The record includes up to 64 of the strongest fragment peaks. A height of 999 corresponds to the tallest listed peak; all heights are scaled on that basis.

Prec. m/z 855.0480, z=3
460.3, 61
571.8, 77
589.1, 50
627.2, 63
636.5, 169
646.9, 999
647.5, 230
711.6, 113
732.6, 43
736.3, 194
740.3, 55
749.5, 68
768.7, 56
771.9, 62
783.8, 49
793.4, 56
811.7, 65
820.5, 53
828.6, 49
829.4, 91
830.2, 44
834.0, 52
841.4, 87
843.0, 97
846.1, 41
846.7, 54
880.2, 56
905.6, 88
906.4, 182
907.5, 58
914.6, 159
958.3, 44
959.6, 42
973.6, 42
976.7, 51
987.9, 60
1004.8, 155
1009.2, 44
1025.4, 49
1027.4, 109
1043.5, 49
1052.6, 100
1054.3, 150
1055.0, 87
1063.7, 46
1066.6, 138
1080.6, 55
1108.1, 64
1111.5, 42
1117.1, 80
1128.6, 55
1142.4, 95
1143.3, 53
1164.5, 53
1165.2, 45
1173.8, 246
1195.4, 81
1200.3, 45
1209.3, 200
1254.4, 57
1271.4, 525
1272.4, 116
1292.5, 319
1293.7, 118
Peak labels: [(460.3, "y4"), (736.3, "y6"), (906.4, "y8"), (1066.6, "y9"), (1195.4, "y10"), (1292.5, "y11"), (646.9, "y11(2+)"), (711.6, "y12(2+)"), (768.7, "y13(2+)"), (1128.6, "y19(2+)"), (793.4, "b6"), (880.2, "b7"), (1027.4, "b8"), (1142.4, "b9"), (1271.4, "b10"), (636.5, "b10(2+)"), (749.5, "b12(2+)"), (829.4, "b13(2+)"), (914.6, "b15(2+)"), (987.9, "b16(2+)"), (1052.6, "b17(2+)"), (1117.1, "b18(2+)"), (1173.8, "b19(2+)"), (1209.3, "b20(2+)"), (907.5, "y8 iso1"), (1143.3, "b9 iso1"), (1272.4, "b10 iso1"), (1293.7, "y11 iso1")]
Hits:
1) C[Carbamidomethyl]FKELDSFDEPEC[Carbamidomethyl]GLFEEIAK, near certain, 99%
Molecular formula: C113H167N25O39S2
Precursor mass error: -2.8 ppm
Share of listed intensity explained: 66%
Backbone bonds with an ion: 15 of 20
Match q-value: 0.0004

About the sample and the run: The study's record names Acetobacterium wieringae and Anaerotignum neopropionicum DSM 3847. The digesting enzyme was trypsin. The spectra come from LTQ Orbitrap, and fragmentation was by CID. The fragment scans are low resolution (about ±0.5 m/z).